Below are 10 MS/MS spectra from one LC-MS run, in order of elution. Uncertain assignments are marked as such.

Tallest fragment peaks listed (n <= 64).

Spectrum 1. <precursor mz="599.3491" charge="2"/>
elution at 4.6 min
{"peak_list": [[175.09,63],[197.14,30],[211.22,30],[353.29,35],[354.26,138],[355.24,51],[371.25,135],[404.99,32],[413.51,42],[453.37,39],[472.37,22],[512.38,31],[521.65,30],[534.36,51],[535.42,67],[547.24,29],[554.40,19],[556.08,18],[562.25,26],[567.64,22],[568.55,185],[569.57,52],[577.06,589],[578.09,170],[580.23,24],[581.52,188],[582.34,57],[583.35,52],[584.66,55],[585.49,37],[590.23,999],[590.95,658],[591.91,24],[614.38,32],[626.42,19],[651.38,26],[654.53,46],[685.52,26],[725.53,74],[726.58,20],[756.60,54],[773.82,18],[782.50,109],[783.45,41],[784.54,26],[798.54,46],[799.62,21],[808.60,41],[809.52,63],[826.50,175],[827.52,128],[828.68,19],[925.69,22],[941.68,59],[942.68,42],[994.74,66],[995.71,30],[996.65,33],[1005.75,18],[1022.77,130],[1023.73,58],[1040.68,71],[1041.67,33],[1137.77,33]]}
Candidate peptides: {"RVNAAAAATPVR selected as M+1": "99%"}
Fragment annotation:
175.09: y1 +R
371.25: y3 +PV
472.37: y4 +T
614.38: y6 +AA
685.52: y7 +A
756.60: y8 +A
941.68: y10 +NA
1040.68: y11 +V
512.38: b5
654.53: b7 +AA
725.53: b8 +A
826.50: b9 +T
1022.77: b11 +PV
354.26: y3-NH3
808.60: b9-H2O
798.54: a9
590.23: prec-H2O^2
726.58: b8 isotope
942.68: y10 isotope
1041.67: y11 isotope

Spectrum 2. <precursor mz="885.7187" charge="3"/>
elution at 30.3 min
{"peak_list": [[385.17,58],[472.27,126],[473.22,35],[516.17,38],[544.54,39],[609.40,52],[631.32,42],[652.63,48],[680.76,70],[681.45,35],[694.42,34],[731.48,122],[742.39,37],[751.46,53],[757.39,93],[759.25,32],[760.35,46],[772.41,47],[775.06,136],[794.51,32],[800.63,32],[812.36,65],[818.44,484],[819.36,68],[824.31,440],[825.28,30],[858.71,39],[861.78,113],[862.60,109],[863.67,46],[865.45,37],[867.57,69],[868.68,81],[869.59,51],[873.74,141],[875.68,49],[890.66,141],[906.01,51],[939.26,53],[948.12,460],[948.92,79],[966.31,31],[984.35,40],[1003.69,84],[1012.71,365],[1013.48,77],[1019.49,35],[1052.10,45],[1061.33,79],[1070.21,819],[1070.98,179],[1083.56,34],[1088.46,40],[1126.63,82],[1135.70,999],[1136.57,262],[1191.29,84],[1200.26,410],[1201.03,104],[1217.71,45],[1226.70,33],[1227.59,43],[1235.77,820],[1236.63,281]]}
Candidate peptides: {"ALAEMDEDGSSSTGGGTGC[Carbamidomethyl]VYHPLSR selected as M+1": "99%"}
Fragment annotation:
472.27: y4
609.40: y5 +H
772.41: y6 +Y
680.76: y13^2
731.48: y14^2 +T
818.44: y16^2 +SS
890.66: y18^2 +GS
948.12: y19^2 +D
1012.71: y20^2 +E
1070.21: y21^2 +D
1135.70: y22^2 +M
757.39: y22^3
1200.26: y23^2 +E
1235.77: y24^2 +A
824.31: y24^3
385.17: b4
631.32: b6 +MD
760.35: b7 +E
1019.49: b10 +DGS
812.36: b18^2
1003.69: y20-H2O^2
1126.63: y22-H2O^2
742.39: b7-H2O
775.06: y15^2 or b17-H2O^2
861.78: y17^2 or y25^3
1191.29: y23-H2O^2 or y23-NH3^2
473.22: y4 isotope

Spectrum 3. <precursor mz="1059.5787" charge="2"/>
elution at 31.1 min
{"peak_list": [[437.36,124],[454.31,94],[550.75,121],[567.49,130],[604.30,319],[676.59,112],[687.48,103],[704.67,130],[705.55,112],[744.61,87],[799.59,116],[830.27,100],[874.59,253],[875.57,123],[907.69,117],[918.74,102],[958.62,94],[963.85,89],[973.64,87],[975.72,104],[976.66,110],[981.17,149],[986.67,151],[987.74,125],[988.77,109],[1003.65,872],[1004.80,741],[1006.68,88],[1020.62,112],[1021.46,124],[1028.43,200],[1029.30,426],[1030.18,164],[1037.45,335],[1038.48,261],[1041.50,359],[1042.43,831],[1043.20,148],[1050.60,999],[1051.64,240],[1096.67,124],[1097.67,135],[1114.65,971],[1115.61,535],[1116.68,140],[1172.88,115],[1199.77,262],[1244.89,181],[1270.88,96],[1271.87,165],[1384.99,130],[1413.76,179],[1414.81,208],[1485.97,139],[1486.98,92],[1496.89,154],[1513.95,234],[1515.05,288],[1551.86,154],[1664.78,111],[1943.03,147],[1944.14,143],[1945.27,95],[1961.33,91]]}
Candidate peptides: {"RLALLHGLEPVANETAQER selected as M+1": "99%"}
Fragment annotation:
604.30: y5
1114.65: y10
1413.76: y13 +GLE
981.17: y18^2
454.31: b4
567.49: b5 +L
874.59: b8 +HGL
1003.65: b9 +E
1199.77: b11 +PV
1270.88: b12 +A
1384.99: b13 +N
1513.95: b14 +E
907.69: b17^2 +TAQ
1943.03: b18 +E
437.36: b4-NH3
687.48: b6-NH3
744.61: b7-NH3
986.67: b9-NH3
1496.89: b14-NH3
676.59: a6
875.57: b8 isotope
1115.61: y10 isotope
1944.14: b18 isotope

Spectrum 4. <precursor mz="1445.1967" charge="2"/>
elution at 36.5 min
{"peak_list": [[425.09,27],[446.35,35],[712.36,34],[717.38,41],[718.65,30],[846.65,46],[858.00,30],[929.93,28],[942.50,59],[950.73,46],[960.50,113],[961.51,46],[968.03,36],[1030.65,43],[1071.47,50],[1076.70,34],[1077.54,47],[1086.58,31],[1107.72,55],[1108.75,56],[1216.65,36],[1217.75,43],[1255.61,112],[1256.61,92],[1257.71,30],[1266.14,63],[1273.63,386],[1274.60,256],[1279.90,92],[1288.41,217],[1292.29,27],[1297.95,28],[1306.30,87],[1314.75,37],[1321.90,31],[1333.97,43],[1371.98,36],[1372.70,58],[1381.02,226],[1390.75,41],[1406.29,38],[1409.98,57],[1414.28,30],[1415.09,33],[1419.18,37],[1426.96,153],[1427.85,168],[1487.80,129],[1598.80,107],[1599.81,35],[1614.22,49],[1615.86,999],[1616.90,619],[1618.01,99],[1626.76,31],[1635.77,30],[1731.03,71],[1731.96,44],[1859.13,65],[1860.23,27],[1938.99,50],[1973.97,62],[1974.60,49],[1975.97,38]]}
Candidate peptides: {"NAQPFDIEDKDPQGVQRPSPEVYMK selected as M+1": "90%"}
Fragment annotation:
950.73: y8
1333.97: y11 +VQR
1390.75: y12 +G
1615.86: y14 +PQ
1731.03: y15 +D
1859.13: y16 +K
929.93: y16^2
1973.97: y17 +D
1108.75: y19^2 +IE
1288.41: y22^2 +PFD
1030.65: b9
1273.63: b11 +KD
1938.99: b17
1306.30: b23^2
1216.65: y10-H2O
1217.75: y10-NH3
1372.70: y12-H2O
1598.80: y14-NH3
1255.61: b11-H2O
1626.76: a15
1274.60: b11 isotope
1599.81: y14-NH3 isotope
1616.90: y14 isotope
1731.96: y15 isotope
1860.23: y16 isotope

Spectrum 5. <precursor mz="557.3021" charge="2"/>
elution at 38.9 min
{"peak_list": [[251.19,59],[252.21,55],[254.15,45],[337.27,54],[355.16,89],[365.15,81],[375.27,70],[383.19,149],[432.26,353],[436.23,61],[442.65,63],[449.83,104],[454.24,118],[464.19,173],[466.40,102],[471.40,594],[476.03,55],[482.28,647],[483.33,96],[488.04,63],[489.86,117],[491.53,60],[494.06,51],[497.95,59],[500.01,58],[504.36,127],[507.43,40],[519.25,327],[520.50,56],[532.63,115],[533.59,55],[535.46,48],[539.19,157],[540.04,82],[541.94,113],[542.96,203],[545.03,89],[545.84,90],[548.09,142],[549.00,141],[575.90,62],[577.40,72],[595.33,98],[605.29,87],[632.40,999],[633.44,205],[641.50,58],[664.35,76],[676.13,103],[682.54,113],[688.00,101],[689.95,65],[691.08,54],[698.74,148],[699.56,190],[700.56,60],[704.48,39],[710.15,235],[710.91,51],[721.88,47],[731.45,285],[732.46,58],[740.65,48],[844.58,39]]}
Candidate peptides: {"N[Deamidated]GPLVISGPMK": "99%"}
Fragment annotation:
375.27: y3 +PMK
432.26: y4 +G
519.25: y5 +S
632.40: y6 +I
731.45: y7 +V
844.58: y8 +L
471.40: y9^2 +P
383.19: b4
482.28: b5 +V
595.33: b6 +I
682.54: b7 +S
365.15: b4-H2O
464.19: b5-H2O
577.40: b6-H2O
664.35: b7-H2O
355.16: a4
454.24: a5
483.33: b5 isotope
633.44: y6 isotope
732.46: y7 isotope

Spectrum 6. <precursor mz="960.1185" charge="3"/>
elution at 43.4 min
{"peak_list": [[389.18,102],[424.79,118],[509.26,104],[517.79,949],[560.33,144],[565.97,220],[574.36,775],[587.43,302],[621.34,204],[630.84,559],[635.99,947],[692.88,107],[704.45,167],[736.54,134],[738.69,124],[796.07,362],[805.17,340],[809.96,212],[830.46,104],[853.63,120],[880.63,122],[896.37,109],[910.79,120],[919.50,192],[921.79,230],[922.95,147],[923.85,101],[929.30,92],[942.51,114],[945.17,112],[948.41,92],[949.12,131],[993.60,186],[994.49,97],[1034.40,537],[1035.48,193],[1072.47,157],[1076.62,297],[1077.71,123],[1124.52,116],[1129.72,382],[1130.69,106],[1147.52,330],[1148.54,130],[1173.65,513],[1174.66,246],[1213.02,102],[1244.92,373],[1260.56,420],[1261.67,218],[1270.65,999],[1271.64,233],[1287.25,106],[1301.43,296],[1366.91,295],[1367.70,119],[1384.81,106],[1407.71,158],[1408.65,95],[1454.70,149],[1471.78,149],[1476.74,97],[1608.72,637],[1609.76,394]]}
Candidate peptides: {"C[Pyro-carbamidomethyl]HREPNAADLLFSNPPPKDDTEIMK": "65%"}
Fragment annotation:
621.34: y5
1076.62: y9
1173.65: y10 +P
587.43: y10^2
1270.65: y11 +P
635.99: y11^2
1384.81: y12 +N
692.88: y12^2
1471.78: y13 +S
736.54: y13^2
809.96: y14^2 +F
389.18: b6^2
424.79: b7^2 +A
919.50: b8 +A
1034.40: b9 +D
517.79: b9^2
1147.52: b10 +L
574.36: b10^2
1260.56: b11 +L
630.84: b11^2
1407.71: b12 +F
704.45: b12^2
1608.72: b14 +SN
805.17: b14^2
853.63: b15^2 +P
1072.47: b19^2
1129.72: b20^2 +D
1244.92: b22^2 +TE
1301.43: b23^2 +I
1366.91: b24^2 +M
1454.70: y13-NH3
796.07: b14-H2O^2
1035.48: b9 isotope
1077.71: y9 isotope
1148.54: b10 isotope
1174.66: y10 isotope
1261.67: b11 isotope
1271.64: y11 isotope
1408.65: b12 isotope
1609.76: b14 isotope

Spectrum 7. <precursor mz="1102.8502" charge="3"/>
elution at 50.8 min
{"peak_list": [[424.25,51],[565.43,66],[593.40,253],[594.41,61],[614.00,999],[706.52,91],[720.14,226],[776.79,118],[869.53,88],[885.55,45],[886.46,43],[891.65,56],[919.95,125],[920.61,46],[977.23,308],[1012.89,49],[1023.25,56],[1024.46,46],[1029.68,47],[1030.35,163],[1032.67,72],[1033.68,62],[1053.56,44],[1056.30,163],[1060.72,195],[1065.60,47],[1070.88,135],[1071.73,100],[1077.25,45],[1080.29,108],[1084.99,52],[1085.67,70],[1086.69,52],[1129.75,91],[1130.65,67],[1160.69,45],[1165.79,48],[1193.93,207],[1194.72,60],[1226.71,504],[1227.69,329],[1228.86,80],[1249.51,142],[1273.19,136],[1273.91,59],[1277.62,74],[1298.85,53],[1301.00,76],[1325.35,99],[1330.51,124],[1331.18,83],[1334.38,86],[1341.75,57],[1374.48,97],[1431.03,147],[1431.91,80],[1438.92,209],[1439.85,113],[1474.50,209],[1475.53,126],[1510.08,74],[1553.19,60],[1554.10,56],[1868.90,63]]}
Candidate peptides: {"ISSASNSDSAGAFSAN[Deamidated]GTQLPDPPYYLPHSPR selected as M+1": "60%", "ISSASNSDSAGAFSANGTQ[Deamidated]LPDPPYYLPHSPR selected as M+1": "30%"}
Fragment annotation (first sequence):
593.40: y5
706.52: y6 +L
869.53: y7 +Y
1032.67: y8 +Y
565.43: y9^2 +P
1226.71: y10 +P
614.00: y10^2
1341.75: y11 +D
1438.92: y12 +P
720.14: y12^2
776.79: y13^2 +L
919.95: y16^2 +GTQ
977.23: y17^2 +N[Deamidated]
1012.89: y18^2 +A
1056.30: y19^2 +S
1193.93: y22^2 +GAF
1330.51: y25^2 +DSA
1431.03: y27^2 +NS
1510.08: y29^2 +AS
1553.19: y30^2 +S
920.61: b10
1080.29: b23-H2O^2
1129.75: y9 or y20^2
1474.50: y28^2 or b29^2
594.41: y5 isotope
1227.69: y10 isotope
1439.85: y12 isotope

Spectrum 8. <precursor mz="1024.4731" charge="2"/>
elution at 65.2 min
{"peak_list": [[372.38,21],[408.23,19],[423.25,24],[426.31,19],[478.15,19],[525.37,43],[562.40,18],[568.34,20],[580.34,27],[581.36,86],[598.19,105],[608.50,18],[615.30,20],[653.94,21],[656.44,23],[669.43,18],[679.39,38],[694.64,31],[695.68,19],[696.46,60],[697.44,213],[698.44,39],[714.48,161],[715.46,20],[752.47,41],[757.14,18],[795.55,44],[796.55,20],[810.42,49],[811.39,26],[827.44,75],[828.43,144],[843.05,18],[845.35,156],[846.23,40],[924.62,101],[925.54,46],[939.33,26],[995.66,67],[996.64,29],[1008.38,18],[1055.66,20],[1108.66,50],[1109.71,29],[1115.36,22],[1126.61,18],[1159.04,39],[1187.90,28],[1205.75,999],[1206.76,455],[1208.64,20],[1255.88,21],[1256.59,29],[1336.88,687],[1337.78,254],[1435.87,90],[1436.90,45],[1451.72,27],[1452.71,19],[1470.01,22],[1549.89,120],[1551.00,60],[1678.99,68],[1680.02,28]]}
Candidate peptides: {"SPLANKSPDEYGNTWDPR selected as M+1": "25%", "SPLAN[Deamidated]KSPDEYGNTWDPR": "10%"}
The 1 Da shift has two readings: isotope or deamidation.
Fragment annotation (first sequence):
845.35: y7
1678.99: y14
795.55: b8
656.44: y5-H2O
827.44: y7-H2O
828.43: y7-NH3
796.55: b8 isotope
846.23: y7 isotope
1680.02: y14 isotope

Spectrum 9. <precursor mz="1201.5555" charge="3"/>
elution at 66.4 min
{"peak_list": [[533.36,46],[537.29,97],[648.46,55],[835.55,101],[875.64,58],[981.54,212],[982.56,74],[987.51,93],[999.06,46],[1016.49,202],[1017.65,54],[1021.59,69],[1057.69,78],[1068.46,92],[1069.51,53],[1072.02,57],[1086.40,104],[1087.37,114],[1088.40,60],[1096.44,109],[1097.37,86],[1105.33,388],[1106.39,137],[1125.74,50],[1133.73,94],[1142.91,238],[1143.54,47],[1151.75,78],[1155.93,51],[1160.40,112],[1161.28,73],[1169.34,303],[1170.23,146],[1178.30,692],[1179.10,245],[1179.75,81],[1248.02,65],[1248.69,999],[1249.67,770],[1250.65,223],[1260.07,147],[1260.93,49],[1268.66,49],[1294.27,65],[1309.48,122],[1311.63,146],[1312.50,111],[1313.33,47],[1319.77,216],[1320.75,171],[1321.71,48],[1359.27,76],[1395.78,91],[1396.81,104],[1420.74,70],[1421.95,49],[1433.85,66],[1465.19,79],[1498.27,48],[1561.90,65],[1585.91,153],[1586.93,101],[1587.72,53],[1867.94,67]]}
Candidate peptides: {"AYHQWSTAAPSAYDYTEVELAPGIFAN[Deamidated]DAISDK": "85%"}
Fragment annotation:
533.36: y5
648.46: y6 +D
981.54: y9 +FAN[Deamidated]
1151.75: y11 +GI
1248.69: y12 +P
1319.77: y13 +A
1561.90: y15 +EL
1294.27: y24^2
1016.49: b9
1021.59: b18^2
1086.40: b19^2 +E
1142.91: b20^2 +L
1178.30: b21^2 +A
1311.63: b24^2 +PGI
1420.74: b26^2 +FA
1096.44: b10-NH3
1169.34: b21-H2O^2
1133.73: b20-H2O^2 or y11-H2O
982.56: y9 isotope
1017.65: b9 isotope
1097.37: b10-NH3 isotope
1249.67: y12 isotope
1320.75: y13 isotope

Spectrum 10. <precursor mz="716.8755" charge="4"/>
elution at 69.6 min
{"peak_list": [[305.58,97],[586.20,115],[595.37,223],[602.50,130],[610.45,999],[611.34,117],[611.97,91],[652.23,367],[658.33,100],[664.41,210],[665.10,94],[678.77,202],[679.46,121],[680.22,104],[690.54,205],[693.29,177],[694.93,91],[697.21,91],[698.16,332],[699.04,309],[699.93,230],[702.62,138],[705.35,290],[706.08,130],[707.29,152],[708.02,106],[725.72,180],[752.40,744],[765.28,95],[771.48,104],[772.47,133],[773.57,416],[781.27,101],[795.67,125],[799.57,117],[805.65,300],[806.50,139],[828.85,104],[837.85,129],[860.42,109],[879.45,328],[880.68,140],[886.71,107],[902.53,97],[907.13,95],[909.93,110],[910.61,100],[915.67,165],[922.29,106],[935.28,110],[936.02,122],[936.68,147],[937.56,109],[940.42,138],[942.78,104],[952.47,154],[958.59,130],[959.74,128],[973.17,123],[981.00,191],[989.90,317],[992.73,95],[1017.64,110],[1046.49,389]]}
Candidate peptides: {"VYDREELQGVLFPAAGTMLYPPLQR selected as M+1": "75%", "VYDREELQ[Deamidated]GVLFPAAGTMLYPPLQR": "15%"}
The 1 Da shift has two readings: isotope or deamidation.
Fragment annotation (first sequence):
610.45: y5
773.57: y6 +Y
886.71: y7 +L
1017.64: y8 +M
708.02: y13^2
595.37: b10^2
652.23: b11^2 +L
989.90: b18^2
1046.49: b19^2 +L
611.34: y5 isotope

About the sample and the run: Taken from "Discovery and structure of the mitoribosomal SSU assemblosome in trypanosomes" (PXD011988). Species of origin: Trypanosoma brucei brucei TREU927. Reduction (TCEP), alkylation (iodoacetamide), Lys-C and trypsin digestion, Sep-Pak tC18 cleanup; LC-MS/MS on LTQ Orbitrap Elite, 120,000 resolution MS1, ion trap fragmentation. Sample details: strain: TREU927; material: affinity-purified mitoribosomal small subunit assembly intermediate. Digestion protease: trypsin. The measurements were made on LTQ Orbitrap Elite. MS2 resolution: low (0.5 m/z tolerance).